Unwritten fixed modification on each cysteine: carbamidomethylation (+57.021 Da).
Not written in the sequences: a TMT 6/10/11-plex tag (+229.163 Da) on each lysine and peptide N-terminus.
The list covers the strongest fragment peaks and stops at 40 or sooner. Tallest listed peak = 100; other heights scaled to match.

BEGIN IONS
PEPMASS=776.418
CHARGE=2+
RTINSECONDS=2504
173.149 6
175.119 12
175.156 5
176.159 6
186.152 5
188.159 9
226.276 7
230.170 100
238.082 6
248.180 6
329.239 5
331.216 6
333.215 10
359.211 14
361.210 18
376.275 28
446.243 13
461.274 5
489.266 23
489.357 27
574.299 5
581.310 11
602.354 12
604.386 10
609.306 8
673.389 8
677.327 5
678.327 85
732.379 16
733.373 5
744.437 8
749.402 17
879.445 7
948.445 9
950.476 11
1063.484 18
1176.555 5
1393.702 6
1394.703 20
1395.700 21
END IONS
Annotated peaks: y1 +K = 376.275; y2 +L = 489.357; y3 +D = 604.386; y5 +CD = 879.445; y6 +A = 950.476; b1 +M = 361.210; b2 +Q = 489.266; b3 +L = 602.354; b4 +A = 673.389; b6 +CD = 948.445; b7 +D = 1063.484; b8 +L = 1176.555; a1 = 333.215; a2 = 461.274; cleaved tag = 230.170
Matches:
* MQLACDDLK [99%]
Calculated mass: 1550.8202 Da
Share of listed intensity explained: 49%
Protein: Tetratricopeptide repeat protein 39C (TTC39C, Q8N584)
Position in protein: 83-91
Taxon: Homo sapiens
Precursor neutral mass: 1550.821 Da
Order taken from the database: C5-D6

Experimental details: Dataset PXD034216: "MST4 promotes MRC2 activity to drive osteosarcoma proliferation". The origin of the sample is Homo sapiens. Sample conditions: strain: SaOS-2; material: osteosarcoma cells; tmt mix: MST4 overexpression and empty vector control, three replicates each. Protease used: trypsin. Instrument: Orbitrap Fusion; fragmentation: HCD.